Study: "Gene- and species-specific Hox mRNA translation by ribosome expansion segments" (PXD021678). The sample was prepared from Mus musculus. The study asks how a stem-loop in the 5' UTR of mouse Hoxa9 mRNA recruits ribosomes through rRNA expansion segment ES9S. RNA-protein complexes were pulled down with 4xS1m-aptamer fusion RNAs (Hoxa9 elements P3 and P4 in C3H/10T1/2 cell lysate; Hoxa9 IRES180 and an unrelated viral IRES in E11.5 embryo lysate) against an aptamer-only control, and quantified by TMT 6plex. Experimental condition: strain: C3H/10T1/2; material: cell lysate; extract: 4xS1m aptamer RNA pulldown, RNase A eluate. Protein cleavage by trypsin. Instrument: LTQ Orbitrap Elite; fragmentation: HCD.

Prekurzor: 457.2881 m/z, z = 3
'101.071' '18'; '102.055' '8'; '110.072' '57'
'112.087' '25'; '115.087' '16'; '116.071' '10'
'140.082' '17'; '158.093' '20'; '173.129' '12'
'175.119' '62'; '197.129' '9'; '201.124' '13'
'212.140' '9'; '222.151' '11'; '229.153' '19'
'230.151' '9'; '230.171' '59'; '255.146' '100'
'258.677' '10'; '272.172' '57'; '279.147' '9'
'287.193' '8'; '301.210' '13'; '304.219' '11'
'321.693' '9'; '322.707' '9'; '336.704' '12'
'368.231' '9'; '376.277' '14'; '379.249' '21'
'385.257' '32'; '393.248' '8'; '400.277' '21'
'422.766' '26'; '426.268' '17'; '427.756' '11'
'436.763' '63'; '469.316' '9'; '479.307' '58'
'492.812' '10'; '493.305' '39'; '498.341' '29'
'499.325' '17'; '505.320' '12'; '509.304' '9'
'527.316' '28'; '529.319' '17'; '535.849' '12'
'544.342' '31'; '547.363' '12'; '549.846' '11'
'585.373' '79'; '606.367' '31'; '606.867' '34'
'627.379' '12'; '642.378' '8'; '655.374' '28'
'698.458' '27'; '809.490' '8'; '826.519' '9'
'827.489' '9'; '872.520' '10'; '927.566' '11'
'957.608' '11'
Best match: (tmt)-GRTQLSLLPR
ID confidence: very high, 99%
Modifications: a TMT 6/10/11-plex tag on the N-terminus
Chemical formula: C57[13C]4H109N18[15N]O16
Matched intensity: 60%
Bond coverage: 9 of 9
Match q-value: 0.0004
Organism: Mus musculus
Residues the ladder does not order: none
Fragment assignments:
| m/z | ion |
|---|---|
| 175.119 | y1 |
| 272.172 | y2 |
| 385.257 | y3 |
| 498.341 | y4 |
| 585.373 | y5 |
| 698.458 | y6 |
| 826.519 | y7 |
| 927.566 | y8 |
| 287.193 | b1 |
| 222.151 | b2^2+ |
| 544.342 | b3 |
| 336.704 | b4^2+ |
| 393.248 | b5^2+ |
| 872.520 | b6 |
| 436.763 | b6^2+ |
| 493.305 | b7^2+ |
| 549.846 | b8^2+ |
| 158.093 | y1-NH3 |
| 255.146 | y2-NH3 |
| 368.231 | y3-NH3 |
| 809.490 | y7-NH3 |
| 426.268 | b2-NH3 |
| 527.316 | b3-NH3 |
| 655.374 | b4-NH3 |
| 427.756 | b6-H2O^2+ |
| 173.129 | int(LS-CO) |
| 201.124 | int(LS) |
| 101.071 | immonium Q |
| 112.087 | immonium R-NH3 |
| 230.171 | intact tag |